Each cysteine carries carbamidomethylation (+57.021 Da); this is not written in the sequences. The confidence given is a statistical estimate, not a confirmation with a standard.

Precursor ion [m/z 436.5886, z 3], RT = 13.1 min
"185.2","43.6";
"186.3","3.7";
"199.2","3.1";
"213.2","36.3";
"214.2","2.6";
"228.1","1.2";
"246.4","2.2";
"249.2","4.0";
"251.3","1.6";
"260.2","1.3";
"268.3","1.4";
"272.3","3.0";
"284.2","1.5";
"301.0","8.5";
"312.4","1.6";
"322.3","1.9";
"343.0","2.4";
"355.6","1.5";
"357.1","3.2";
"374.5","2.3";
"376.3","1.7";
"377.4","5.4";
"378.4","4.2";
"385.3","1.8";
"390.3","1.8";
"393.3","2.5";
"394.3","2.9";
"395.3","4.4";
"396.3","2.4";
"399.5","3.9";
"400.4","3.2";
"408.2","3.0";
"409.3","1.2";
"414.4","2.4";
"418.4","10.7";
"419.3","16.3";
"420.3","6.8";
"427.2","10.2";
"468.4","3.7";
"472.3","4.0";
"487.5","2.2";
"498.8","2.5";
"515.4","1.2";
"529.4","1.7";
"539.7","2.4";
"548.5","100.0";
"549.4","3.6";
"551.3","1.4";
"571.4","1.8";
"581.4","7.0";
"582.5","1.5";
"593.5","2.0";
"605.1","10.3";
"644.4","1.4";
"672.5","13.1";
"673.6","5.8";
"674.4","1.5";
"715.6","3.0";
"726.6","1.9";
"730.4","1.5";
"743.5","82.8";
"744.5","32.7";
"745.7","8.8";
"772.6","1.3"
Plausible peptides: {"VLVDYHIAHLK": "very high"}
Molecular formula: C62H98N16O15
Theoretical neutral mass: 1306.7398 Da
Precursor error: +3.2 ppm
Share of listed intensity explained: 40%
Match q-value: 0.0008
Neutral mass: 1306.744 Da
Order not shown by the fragments: Y5-I7, A8-K11
Fragment matches:
"185.2","43.6" = a2;
"186.3","3.7" = n/a;
"199.2","3.1" = n/a;
"213.2","36.3" = b2;
"214.2","2.6" = n/a;
"228.1","1.2" = n/a;
"246.4","2.2" = n/a;
"249.2","4.0" = n/a;
"251.3","1.6" = n/a;
"260.2","1.3" = n/a;
"268.3","1.4" = n/a;
"272.3","3.0" = n/a;
"284.2","1.5" = n/a;
"301.0","8.5" = n/a;
"312.4","1.6" = n/a;
"322.3","1.9" = n/a;
"343.0","2.4" = n/a;
"355.6","1.5" = n/a;
"357.1","3.2" = n/a;
"374.5","2.3" = n/a;
"376.3","1.7" = n/a;
"377.4","5.4" = n/a;
"378.4","4.2" = n/a;
"385.3","1.8" = n/a;
"390.3","1.8" = n/a;
"393.3","2.5" = n/a;
"394.3","2.9" = n/a;
"395.3","4.4" = n/a;
"396.3","2.4" = n/a;
"399.5","3.9" = n/a;
"400.4","3.2" = n/a;
"408.2","3.0" = n/a;
"409.3","1.2" = n/a;
"414.4","2.4" = n/a;
"418.4","10.7" = n/a;
"419.3","16.3" = n/a;
"420.3","6.8" = n/a;
"427.2","10.2" = b4;
"468.4","3.7" = y4;
"472.3","4.0" = n/a;
"487.5","2.2" = n/a;
"498.8","2.5" = y8++;
"515.4","1.2" = n/a;
"529.4","1.7" = n/a;
"539.7","2.4" = n/a;
"548.5","100.0" = y9++;
"549.4","3.6" = n/a;
"551.3","1.4" = n/a;
"571.4","1.8" = n/a;
"581.4","7.0" = n/a;
"582.5","1.5" = n/a;
"593.5","2.0" = n/a;
"605.1","10.3" = y10++;
"644.4","1.4" = n/a;
"672.5","13.1" = n/a;
"673.6","5.8" = n/a;
"674.4","1.5" = n/a;
"715.6","3.0" = n/a;
"726.6","1.9" = n/a;
"730.4","1.5" = n/a;
"743.5","82.8" = n/a;
"744.5","32.7" = n/a;
"745.7","8.8" = n/a;
"772.6","1.3" = n/a

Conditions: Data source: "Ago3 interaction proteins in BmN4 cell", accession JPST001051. Sampled organism(s): Bombyx mori. Conditions of this sample: strain: BmN4; material: cell lysate; extract: anti-Ago3 immunoprecipitate. Digestion: trypsin. Spectra were recorded on LTQ Orbitrap Velos using CID fragmentation. MS2 resolution: low (0.5 m/z tolerance).